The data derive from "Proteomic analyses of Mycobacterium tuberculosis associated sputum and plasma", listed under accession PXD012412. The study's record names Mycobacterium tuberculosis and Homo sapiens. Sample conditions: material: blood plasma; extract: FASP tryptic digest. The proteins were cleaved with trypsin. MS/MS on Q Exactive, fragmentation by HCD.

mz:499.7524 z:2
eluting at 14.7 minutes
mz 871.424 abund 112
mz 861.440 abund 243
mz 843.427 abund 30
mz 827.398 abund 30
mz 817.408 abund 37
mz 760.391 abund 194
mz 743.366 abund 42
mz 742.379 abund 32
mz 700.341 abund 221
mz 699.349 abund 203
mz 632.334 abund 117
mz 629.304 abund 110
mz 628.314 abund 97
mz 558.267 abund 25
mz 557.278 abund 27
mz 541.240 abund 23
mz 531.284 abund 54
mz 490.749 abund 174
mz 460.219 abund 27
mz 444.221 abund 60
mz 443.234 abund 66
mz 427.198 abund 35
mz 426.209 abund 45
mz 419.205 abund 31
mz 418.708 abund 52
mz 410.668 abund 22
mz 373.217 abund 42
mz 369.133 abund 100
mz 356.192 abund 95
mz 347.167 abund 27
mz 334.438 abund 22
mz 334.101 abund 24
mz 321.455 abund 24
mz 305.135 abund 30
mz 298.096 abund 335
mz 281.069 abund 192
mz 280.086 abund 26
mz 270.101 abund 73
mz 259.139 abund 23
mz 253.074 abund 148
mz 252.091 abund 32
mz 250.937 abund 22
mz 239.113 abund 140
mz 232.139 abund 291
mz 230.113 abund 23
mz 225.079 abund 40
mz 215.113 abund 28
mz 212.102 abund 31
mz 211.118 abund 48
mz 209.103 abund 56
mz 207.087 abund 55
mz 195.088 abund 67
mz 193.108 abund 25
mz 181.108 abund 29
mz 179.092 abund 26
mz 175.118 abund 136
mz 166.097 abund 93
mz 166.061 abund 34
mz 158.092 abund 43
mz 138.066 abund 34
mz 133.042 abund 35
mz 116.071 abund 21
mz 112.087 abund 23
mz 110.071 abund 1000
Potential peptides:
  HTQTGTPTR [near certain, 99%]
Molecular formula: C40H67N15O15; Calculated monoisotopic mass: 997.4941 Da; Intensity explained: 45%; Cleavages seen: 6 of 8; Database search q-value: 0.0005
Peak identities:
mz 871.424 abund 112 = ?
mz 861.440 abund 243 = y8
mz 843.427 abund 30 = y8-18
mz 827.398 abund 30 = ?
mz 817.408 abund 37 = ?
mz 760.391 abund 194 = y7
mz 743.366 abund 42 = y7-17
mz 742.379 abund 32 = y7-18
mz 700.341 abund 221 = ?
mz 699.349 abund 203 = ?
mz 632.334 abund 117 = y6
mz 629.304 abund 110 = ?
mz 628.314 abund 97 = ?
mz 558.267 abund 25 = ?
mz 557.278 abund 27 = ?
mz 541.240 abund 23 = ?
mz 531.284 abund 54 = y5
mz 490.749 abund 174 = parent-18^2
mz 460.219 abund 27 = ?
mz 444.221 abund 60 = ?
mz 443.234 abund 66 = ?
mz 427.198 abund 35 = ?
mz 426.209 abund 45 = ?
mz 419.205 abund 31 = ?
mz 418.708 abund 52 = ?
mz 410.668 abund 22 = ?
mz 373.217 abund 42 = y3
mz 369.133 abund 100 = ?
mz 356.192 abund 95 = y3-17
mz 347.167 abund 27 = ?
mz 334.438 abund 22 = ?
mz 334.101 abund 24 = ?
mz 321.455 abund 24 = ?
mz 305.135 abund 30 = b6-17^2
mz 298.096 abund 335 = ?
mz 281.069 abund 192 = ?
mz 280.086 abund 26 = ?
mz 270.101 abund 73 = ?
mz 259.139 abund 23 = y2-17
mz 253.074 abund 148 = ?
mz 252.091 abund 32 = ?
mz 250.937 abund 22 = ?
mz 239.113 abund 140 = b2
mz 232.139 abund 291 = ?
mz 230.113 abund 23 = TQ internal
mz 225.079 abund 40 = ?
mz 215.113 abund 28 = ?
mz 212.102 abund 31 = TQ-18 internal
mz 211.118 abund 48 = a2
mz 209.103 abund 56 = ?
mz 207.087 abund 55 = ?
mz 195.088 abund 67 = ?
mz 193.108 abund 25 = ?
mz 181.108 abund 29 = ?
mz 179.092 abund 26 = ?
mz 175.118 abund 136 = y1
mz 166.097 abund 93 = ?
mz 166.061 abund 34 = ?
mz 158.092 abund 43 = y1-17
mz 138.066 abund 34 = ?
mz 133.042 abund 35 = ?
mz 116.071 abund 21 = ?
mz 112.087 abund 23 = immonium R-17
mz 110.071 abund 1000 = immonium H
Likely co-fragmented peptide: C[Carbamidomethyl]HAANPNGR, 2+, precursor 498.72. Ions: y2 232.139, b2 298.096, b3 369.133, y4 443.234, y5 557.278, y6 628.314, y7 699.349